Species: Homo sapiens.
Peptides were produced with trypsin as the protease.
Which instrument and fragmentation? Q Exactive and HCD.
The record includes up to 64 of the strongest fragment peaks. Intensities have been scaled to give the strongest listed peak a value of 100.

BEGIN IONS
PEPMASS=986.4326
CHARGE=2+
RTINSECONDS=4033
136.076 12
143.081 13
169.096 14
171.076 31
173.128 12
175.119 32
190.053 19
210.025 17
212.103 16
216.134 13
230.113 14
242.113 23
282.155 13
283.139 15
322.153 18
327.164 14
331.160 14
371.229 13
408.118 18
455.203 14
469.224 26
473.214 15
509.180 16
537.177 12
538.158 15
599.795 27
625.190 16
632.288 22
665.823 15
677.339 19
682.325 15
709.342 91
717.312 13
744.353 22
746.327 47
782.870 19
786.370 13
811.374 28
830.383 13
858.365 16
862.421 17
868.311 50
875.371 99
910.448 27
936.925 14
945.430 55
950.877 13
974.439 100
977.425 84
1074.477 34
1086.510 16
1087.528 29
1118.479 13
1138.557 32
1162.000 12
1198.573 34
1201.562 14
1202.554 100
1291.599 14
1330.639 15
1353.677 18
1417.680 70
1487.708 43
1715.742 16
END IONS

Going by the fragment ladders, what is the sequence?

The precursor appears at m/z 986.4326 with charge 2+; its neutral mass is 1970.851 Da.

Reading from the C-terminal end, the y series starts at water plus a proton (19.018):
y1 175.119: +156.101 = R
y2 322.153: +147.034 = M(+15.99)
y3 469.224: +147.071 = F
y4 632.288: +163.064 = Y
y5 746.327: +114.039 = N
y6 875.371: +129.044 = E
y7 974.439: +99.068 = V
y8 1087.528: +113.089 = L/I
y9 1202.554: +115.026 = D
y10 1330.639: +128.085 = K
y11 1417.680: +87.041 = S
y? 1715.742: +298.062 = a gap, left open
Interval from the last y ion to the full peptide (MH+): 256.12 = a gap consistent with Q + Q

These steps get as far as [gap 256.12][gap 298.062]SKDLVENYFM(ox)R, leaving the gaps open. I and L are not distinguished.

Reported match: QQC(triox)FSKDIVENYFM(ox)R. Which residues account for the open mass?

256.12: QQ, 256.117 by calculation
298.062: C(triox)F, 298.062 by calculation
Whole peptide: calculated 1970.850 Da, measured 1970.851.

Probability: 90%
Fragment assignments:
136.076 → Y immonium
175.119 → y(1)
216.134 → internal-SK
322.153 → y(2)
331.160 → internal-SKD
408.118 → b(3)
469.224 → y(3)
537.177 → b(4)-H2O
538.158 → b(4)-NH3
625.190 → b(5)-NH3
632.288 → y(4)
665.823 → y(10)^2
677.339 → y(11)-CH4SO^2
709.342 → y(11)^2
746.327 → y(5)
782.870 → y(12)^2
811.374 → y(6)-CH4SO
858.365 → y(13)^2
868.311 → b(7)-NH3
875.371 → y(6)
974.439 → y(7)
977.425 → precursor-H2O^2
1087.528 → y(8)
1138.557 → y(9)-CH4SO
1202.554 → y(9)
1330.639 → y(10)
1353.677 → y(11)-CH4SO
1417.680 → y(11)
1715.742 → y(13)